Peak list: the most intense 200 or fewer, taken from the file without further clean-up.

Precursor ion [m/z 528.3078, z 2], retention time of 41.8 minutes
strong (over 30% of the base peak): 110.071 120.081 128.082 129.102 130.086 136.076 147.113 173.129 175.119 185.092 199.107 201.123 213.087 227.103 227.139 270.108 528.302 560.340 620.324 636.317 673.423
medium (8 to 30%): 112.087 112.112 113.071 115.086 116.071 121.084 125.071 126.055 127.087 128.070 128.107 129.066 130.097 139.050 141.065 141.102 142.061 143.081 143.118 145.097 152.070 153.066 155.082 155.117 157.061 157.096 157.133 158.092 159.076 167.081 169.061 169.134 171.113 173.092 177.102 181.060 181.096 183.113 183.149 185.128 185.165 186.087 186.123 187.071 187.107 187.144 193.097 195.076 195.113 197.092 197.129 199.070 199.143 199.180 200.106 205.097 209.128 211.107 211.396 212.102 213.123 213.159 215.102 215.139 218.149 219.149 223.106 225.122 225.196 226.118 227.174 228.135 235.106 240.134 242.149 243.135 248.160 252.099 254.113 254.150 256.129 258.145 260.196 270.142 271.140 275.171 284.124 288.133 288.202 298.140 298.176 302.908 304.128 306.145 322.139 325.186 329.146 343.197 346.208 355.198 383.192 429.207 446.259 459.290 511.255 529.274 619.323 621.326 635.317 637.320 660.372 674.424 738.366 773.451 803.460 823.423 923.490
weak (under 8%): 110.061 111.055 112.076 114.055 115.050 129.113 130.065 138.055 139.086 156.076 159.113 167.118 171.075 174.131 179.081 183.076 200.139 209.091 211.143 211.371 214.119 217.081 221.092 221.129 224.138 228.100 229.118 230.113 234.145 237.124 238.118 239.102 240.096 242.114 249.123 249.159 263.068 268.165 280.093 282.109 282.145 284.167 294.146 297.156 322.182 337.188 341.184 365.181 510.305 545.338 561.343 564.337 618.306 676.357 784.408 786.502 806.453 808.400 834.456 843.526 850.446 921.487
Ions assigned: 128.070 -> a1, 129.102 -> y1-H2O, 130.086 -> y1-NH3, 147.113 -> y1, 185.092 -> a2, 195.076 -> b2-H2O, 200.139 -> y2-H2O, 201.123 -> y2-NH3, 213.087 -> b2, 218.149 -> y2, 228.135 -> internal GGL, 242.114 -> a3, 242.149 -> internal LAG, 252.099 -> b3-H2O, 258.145 -> y3-NH3, 270.108 -> b3, 275.171 -> y3, 343.197 -> internal TLAG, 346.208 -> y4, 355.198 -> a4, 365.181 -> b4-H2O, 383.192 -> b4, 459.290 -> y5, 560.340 -> y6, 561.343 -> y6 isotope, 673.423 -> y7, 674.424 -> y7 isotope, 786.502 -> y8, 843.526 -> y9
First choice: [+26.0157]-EGGLLTLAGAK, probability 85%; or none of these, probability 15%
Calculated monoisotopic mass: 1054.6023 Da | Error: -1.1 ppm | Intensity explained: 24% | From protein: Dihydropteridine reductase (QDPR, P09417) | Organism: Homo sapiens | Neutral mass: 1054.601 Da | Residues whose order the peaks leave open: E1-G2

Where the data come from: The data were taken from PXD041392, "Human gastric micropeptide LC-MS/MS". The specimen is from Homo sapiens. The sample: extract: 3-10 kDa ultrafiltration fraction. Digestion protease: trypsin. Mass spectrometer: Orbitrap Fusion Lumos. Fragmentation method: HCD.